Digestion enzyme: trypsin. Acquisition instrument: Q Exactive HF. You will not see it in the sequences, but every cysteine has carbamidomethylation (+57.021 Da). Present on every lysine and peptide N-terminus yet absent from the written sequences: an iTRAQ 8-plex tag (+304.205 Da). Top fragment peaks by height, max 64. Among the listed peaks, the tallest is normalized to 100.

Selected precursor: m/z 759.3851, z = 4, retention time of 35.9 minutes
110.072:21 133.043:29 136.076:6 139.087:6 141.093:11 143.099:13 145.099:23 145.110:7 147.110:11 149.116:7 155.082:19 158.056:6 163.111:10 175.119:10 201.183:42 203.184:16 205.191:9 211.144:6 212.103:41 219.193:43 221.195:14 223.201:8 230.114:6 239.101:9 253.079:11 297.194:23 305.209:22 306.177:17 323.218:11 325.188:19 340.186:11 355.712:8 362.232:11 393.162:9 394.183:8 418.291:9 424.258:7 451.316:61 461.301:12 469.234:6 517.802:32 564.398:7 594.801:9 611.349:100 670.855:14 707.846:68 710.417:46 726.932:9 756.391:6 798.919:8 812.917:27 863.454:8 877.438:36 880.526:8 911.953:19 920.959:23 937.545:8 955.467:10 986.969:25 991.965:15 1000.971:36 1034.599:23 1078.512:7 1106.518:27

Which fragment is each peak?
imm. C(cam) 133.04; internal PG 155.08; internal PL 211.14; internal PGG 212.10; y2(2+) 306.18; internal PGGL 325.19; internal EPL 340.19; y3(2+) 355.71; b1 362.23; internal PGGLV 424.26; y1 451.32; b2 461.30; b5(2+) 469.23; y7(2+) 517.80; b8(2+) 594.80; y2 611.35; b10(2+) 707.85; y3 710.42; b12(2+) 812.92; b13(2+) 877.44; y5 880.53; b14-H2O(2+) 911.95; b14(2+) 920.96; y6 937.55; b15-H2O(2+) 991.97; b15(2+) 1000.97; y7 1034.60; b18(2+) 1106.52

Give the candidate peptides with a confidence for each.
GVCCRPPGPEPLESCPGGLVCK (high, 99%)

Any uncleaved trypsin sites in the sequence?
No missed sites.

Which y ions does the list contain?
y1, y2, y3, y5, y6 and y7.